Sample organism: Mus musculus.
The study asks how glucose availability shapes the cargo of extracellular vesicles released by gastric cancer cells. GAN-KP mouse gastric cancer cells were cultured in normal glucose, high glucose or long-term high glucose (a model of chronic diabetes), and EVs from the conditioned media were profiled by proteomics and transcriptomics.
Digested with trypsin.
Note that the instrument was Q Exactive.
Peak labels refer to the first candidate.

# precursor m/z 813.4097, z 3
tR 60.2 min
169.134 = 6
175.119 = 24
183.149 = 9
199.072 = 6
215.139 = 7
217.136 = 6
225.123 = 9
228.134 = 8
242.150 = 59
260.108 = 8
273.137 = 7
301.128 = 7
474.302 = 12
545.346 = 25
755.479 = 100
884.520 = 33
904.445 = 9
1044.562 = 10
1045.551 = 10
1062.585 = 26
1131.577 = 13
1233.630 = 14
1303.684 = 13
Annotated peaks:
175.119,y_1 +R
474.302,y_4 +SVL
545.346,y_5 +A
755.479,y_7 +PL
884.520,y_8 +E
1044.562,y_9 +C[+57.0215]
1131.577,y_10 +S
1303.684,y_12 +AT
242.150,b_2 +LQ
225.123,b_2-NH3
215.139,internal LT
228.134,internal NL
Interpretation: LQLEYC[+57.0215]NLTATSC[+57.0215]EPLASVLR
Confidence: very likely, 90%
Next best: none found
Modifications: carbamidomethylation on C6 and carbamidomethylation on C13; Chemical formula: C104H172N28O35S2; Theoretical neutral mass: 2437.1981 Da; Backbone bonds with an ion: 9 of 20; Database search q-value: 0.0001; Species: Mus musculus; Measured neutral mass: 2437.207 Da